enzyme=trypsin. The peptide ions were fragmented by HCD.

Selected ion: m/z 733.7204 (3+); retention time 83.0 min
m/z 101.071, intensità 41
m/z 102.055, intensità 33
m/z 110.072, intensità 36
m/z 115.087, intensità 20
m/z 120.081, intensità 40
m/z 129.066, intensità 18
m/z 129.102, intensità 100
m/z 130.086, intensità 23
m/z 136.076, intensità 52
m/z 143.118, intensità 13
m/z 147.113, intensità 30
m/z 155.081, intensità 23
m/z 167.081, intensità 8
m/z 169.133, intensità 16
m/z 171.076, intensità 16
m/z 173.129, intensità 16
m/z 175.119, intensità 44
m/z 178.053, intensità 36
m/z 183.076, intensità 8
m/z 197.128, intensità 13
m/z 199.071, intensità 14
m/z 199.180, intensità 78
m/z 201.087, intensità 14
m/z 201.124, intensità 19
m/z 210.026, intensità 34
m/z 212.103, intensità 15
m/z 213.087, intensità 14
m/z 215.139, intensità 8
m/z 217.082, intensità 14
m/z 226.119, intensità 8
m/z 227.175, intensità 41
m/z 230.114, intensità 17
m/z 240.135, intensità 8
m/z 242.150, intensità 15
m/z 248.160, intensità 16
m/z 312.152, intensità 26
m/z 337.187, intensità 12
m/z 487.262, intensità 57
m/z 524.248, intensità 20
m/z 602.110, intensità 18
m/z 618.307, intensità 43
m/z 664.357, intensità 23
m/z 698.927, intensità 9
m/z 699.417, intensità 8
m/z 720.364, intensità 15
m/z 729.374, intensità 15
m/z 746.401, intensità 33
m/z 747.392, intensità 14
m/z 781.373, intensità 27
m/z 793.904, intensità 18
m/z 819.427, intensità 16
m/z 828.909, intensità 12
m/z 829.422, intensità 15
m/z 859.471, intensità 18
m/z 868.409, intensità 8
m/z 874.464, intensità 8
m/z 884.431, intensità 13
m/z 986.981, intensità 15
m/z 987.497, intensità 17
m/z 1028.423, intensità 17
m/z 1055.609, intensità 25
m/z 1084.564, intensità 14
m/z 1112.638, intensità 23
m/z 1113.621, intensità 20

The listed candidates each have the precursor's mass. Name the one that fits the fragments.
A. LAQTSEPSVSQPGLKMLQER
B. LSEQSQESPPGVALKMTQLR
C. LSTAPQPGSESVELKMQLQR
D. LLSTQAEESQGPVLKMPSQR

Choice D, LLSTQAEESQGPVLKMPSQR. Counting the matched b and y ions gives 1 for A, 2 for B, 2 for C and 11 for D.

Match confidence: 99%
Peak identities: 101.071: Imm-Q, 102.055: Imm-E, 175.119: y(1), 199.180: a(2), 227.175: b(2), 487.262: y(4), 618.307: y(5), 664.357: y(12) 2+, 720.364: y(13)-NH3 2+, 729.374: y(6)-NH3, 746.401: y(6), 828.909: y(15) 2+, 859.471: y(7), 884.431: y(16)-NH3 2+, 986.981: y(18) 2+, 1055.609: y(9), 1112.638: y(10)